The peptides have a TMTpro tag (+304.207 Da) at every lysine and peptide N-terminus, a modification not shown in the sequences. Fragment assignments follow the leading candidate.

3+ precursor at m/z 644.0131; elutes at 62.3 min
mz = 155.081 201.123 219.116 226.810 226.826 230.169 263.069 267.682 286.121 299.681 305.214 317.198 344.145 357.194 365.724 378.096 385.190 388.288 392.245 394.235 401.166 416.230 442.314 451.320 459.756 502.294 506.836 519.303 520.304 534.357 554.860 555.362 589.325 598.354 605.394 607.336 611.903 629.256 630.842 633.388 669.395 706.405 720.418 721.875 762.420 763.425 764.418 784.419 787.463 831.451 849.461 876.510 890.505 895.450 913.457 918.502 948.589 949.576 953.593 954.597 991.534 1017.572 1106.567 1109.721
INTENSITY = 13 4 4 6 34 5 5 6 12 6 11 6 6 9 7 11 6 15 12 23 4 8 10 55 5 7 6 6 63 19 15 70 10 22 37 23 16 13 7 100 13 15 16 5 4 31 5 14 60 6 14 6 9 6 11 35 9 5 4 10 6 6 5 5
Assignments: 451.320 = y1 | 598.354 = y2 | 299.681 = y2++ | 669.395 = y3 | 784.419 = y4 | 913.457 = y5 | 392.245 = b1 | 520.304 = b2 | 633.388 = b3 | 787.463 = b5 | 918.502 = b6 | 1017.572 = b7 | 534.357 = y2-CH4SO | 267.682 = y2-CH4SO++ | 720.418 = y4-CH4SO | 849.461 = y5-CH4SO | 895.450 = y5-H2O | 502.294 = b2-H2O | 605.394 = a3 | 890.505 = a6 | 155.081 = int(PG) | 286.121 = int(PGM) | 344.145 = int(VED) | 385.190 = int(PGMV) | 629.256 = int(PGMVED) | 305.214 = cleaved tag
ID: SQLPGMVEDAM(ox)K [99%]
Elemental formula: C70[13C]14H142N16[15N]4O26S2
Theoretical neutral mass: 1929.0197 Da
Error: -1.1 ppm
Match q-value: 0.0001
Measured neutral mass: 1929.017 Da
Probably co-isolated: SGASVGIDDM(ox)VIPEKK, 4+, precursor 644.37. Ions: 607.336 = b4 | 706.405 = b5 | 763.425 = b6 | 876.510 = b7 | 991.534 = b8 | 1106.567 = b9 | 1109.721 = y4

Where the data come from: The protein sample was treated with trypsin for digestion. Acquisition was done on Orbitrap Fusion Lumos.